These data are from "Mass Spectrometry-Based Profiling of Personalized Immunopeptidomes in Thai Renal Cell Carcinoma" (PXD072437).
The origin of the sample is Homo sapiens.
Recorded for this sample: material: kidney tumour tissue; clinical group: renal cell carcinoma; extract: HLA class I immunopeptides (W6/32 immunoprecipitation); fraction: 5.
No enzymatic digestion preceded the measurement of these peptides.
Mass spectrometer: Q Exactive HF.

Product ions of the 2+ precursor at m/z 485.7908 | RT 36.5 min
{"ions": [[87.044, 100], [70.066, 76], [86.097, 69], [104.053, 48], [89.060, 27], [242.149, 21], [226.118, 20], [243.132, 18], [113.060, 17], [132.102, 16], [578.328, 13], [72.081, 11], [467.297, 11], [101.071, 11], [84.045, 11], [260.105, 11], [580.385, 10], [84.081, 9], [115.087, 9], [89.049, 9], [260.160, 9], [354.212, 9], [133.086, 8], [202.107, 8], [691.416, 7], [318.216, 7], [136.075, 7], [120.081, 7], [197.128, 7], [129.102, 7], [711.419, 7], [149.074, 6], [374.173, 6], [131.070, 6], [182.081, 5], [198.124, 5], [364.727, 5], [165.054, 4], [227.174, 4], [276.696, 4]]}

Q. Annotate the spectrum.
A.
- immonium P, 70.066
- immonium Q-NH3, 84.045
- immonium K-NH3, 84.081
- immonium L/I, 86.097
- immonium Q, 101.071
- immonium M, 104.053
- y1, 132.102
- a2, 198.124
- b2, 226.118
- internal LI, 227.174
- y2-H2O, 242.149
- y2-NH3, 243.132
- internal MQ, 260.105
- y2, 260.160
- b3, 354.212
- y3-NH3, 374.173
- b4, 467.297
- b5, 580.385
- b6, 711.419

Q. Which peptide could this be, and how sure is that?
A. PQKLIMQL (very strong)

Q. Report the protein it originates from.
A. Mediator of RNA polymerase II transcription subunit 25 (MED25, Q71SY5), residues 445 to 452 (shared; other genes: 1).